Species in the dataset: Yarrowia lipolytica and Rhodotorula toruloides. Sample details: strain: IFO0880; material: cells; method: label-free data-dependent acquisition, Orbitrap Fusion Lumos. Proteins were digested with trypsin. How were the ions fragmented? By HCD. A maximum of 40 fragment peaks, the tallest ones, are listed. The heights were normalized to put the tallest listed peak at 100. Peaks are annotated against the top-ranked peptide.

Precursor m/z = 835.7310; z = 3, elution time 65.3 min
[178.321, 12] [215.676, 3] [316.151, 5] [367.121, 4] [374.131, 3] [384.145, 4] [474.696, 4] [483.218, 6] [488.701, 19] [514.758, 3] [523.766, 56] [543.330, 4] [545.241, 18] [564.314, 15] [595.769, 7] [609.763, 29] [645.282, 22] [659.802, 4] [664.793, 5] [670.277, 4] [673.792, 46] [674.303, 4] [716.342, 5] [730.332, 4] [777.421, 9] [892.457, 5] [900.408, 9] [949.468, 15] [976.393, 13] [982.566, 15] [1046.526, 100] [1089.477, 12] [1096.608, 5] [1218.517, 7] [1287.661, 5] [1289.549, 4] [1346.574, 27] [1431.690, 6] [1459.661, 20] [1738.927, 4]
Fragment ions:
- 316.151: b3
- 483.218: int PGDNV
- 488.701: b8(2+)
- 514.758: y10-H2O(2+)
- 523.766: y10(2+)
- 545.241: b9(2+)
- 564.314: y5
- 609.763: b10(2+)
- 645.282: b11(2+)
- 664.793: b12-H2O(2+)
- 673.792: b12(2+)
- 730.332: b13(2+)
- 777.421: y7
- 892.457: y8
- 949.468: y9
- 976.393: b8
- 1046.526: y10
- 1089.477: b9
- 1218.517: b10
- 1287.661: y13
- 1289.549: b11
- 1346.574: b12
- 1459.661: b13
Top candidate: SVEM[+15.9949]HHE[-18.0106]QLEAGLPGDNVGFNVK
Probability: 50%
Not ruled out: SVEMH[+15.9949]HE[-18.0106]QLEAGLPGDNVGFNVK, probability 15%; SVEMHH[+15.9949]E[-18.0106]QLEAGLPGDNVGFNVK, probability 15%; anything else, probability 20%
The peaks do not settle the modification site.
Neutral mass: 2504.171 Da